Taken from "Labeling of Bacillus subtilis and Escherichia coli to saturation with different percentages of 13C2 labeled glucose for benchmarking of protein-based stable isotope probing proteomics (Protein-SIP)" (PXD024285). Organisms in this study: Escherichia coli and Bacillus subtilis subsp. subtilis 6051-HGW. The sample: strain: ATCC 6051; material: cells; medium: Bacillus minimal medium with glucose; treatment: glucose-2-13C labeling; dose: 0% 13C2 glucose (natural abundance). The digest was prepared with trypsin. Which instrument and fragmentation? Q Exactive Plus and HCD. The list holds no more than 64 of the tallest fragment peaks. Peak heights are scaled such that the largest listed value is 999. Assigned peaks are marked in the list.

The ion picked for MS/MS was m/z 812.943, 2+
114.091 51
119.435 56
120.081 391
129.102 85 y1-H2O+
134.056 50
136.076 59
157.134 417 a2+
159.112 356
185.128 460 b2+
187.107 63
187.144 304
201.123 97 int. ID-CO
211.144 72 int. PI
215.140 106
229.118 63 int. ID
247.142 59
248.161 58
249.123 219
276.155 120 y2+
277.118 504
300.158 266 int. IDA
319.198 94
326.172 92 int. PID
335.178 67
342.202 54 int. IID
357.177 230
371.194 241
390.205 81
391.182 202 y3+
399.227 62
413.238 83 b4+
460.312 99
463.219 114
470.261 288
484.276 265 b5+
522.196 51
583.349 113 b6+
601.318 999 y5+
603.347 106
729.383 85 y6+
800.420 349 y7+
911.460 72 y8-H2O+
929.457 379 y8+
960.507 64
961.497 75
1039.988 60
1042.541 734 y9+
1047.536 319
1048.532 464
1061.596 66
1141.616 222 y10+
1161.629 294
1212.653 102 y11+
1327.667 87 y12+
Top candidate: AIIDAVLEAQPIDEK (confidence 99%)
Modifications: none; Formula: C72H121N17O25; Calculated mass: 1623.8720 Da; Protein match: 2,3-diketo-5-methylthiopentyl-1-phosphate enolase (mtnW, O31666); Position in protein: 371-385; Protein's organism: Bacillus subtilis
Apparently also in the isolation window: SVFEISDEINGLATK, 2+, precursor 811.92. Ions: b2+ 187.107, y2+ 248.161, y3+ 319.198, b4+ 463.219, y6+ 603.347, y10+ 1047.536